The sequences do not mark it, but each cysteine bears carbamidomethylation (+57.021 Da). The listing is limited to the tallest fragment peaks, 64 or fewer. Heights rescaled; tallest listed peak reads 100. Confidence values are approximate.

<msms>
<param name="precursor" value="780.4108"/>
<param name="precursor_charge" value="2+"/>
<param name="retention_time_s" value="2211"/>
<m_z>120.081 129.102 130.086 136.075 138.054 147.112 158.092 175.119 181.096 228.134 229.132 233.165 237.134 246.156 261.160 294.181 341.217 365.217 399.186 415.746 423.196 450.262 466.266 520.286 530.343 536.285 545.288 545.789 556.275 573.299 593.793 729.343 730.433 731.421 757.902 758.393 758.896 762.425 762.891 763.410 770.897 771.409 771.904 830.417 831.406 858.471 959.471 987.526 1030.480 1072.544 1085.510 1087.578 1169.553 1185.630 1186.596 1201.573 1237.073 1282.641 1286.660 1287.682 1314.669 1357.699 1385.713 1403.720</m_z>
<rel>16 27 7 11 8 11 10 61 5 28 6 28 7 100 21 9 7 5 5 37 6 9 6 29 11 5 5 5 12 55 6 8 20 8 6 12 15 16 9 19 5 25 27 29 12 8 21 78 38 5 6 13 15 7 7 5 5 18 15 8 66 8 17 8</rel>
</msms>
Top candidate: FILRAEGAEPTEAR
ID confidence: confident
Formula: C68H110N20O22 | Theoretical neutral mass: 1558.8104 Da | Mass error: -2.1 ppm | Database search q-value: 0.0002 | Order taken from the database: F1-I2, A5-E6, G7-E9, P10-T11
Ion assignments: {"y1": 175.119, "y2": 246.156, "y5": 573.299, "y10": 1030.480, "y11": 1186.596, "y11(2+)": 593.793, "b2": 261.160, "b4": 530.343, "b6": 730.433, "b9": 987.526, "b11": 1185.630, "b12": 1314.669, "b13": 1385.713, "y1-NH3": 158.092, "y2-NH3": 229.132, "y5-NH3": 556.275, "y11-NH3": 1169.553, "y12-NH3": 1282.641, "a2": 233.165, "prec-H2O(2+)": 771.409, "prec-NH3(2+)": 771.904, "internal-AEPT": 399.186, "immonium F": 120.081}

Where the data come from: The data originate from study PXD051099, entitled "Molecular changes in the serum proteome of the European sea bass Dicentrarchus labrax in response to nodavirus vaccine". The sample derives from Dicentrarchus labrax. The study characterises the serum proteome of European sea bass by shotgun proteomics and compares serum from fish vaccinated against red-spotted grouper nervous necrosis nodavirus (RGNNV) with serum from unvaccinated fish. Sample conditions: material: blood serum. Proteolysis was carried out with trypsin. The mass spectrometer used for acquisition was Orbitrap Exploris 480.